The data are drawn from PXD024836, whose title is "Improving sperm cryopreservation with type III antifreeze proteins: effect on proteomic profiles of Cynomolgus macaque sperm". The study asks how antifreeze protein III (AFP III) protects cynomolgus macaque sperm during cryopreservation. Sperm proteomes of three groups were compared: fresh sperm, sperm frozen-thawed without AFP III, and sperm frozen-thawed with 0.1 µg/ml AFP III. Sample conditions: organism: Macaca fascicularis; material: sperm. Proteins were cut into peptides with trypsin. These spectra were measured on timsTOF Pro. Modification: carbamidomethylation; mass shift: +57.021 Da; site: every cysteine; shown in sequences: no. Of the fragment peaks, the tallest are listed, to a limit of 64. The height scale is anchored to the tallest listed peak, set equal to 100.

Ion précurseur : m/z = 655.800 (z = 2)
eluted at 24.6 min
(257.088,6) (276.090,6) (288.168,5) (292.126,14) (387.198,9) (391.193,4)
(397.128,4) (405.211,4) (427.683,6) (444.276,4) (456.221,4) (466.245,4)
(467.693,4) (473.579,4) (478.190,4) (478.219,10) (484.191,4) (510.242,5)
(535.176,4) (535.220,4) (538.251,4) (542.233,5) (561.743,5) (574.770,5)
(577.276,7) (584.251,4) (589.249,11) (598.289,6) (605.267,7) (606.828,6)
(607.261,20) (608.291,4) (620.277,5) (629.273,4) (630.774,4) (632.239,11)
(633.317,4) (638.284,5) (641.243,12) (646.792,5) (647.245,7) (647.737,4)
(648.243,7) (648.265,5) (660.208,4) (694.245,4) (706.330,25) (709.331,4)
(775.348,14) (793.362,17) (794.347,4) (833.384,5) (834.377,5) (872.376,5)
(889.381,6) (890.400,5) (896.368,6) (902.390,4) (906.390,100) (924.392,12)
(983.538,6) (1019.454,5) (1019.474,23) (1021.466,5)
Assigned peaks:
y3: 391.193
y4: 478.219
y5: 607.261
y6: 706.330
y7: 775.348
y8: 906.390
y9: 1019.474
y9^2+: 510.242
y11^2+: 620.277
b3: 292.126
b4: 405.211
b6: 605.267
b8: 833.384
y5-H2O: 589.249
y8-NH3: 889.381
b4-H2O: 387.198
b9-H2O: 902.390
a6: 577.276
p-H2O^2+: 646.792
First choice: AGYLMS[-18.0106]VESSER
Reliability: 0.85
Modified residues: dehydration on S6
Elemental formula: C55H87N15O20S
Monoisotopic mass: 1309.5973 Da
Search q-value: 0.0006
Neutral mass: 1309.585 Da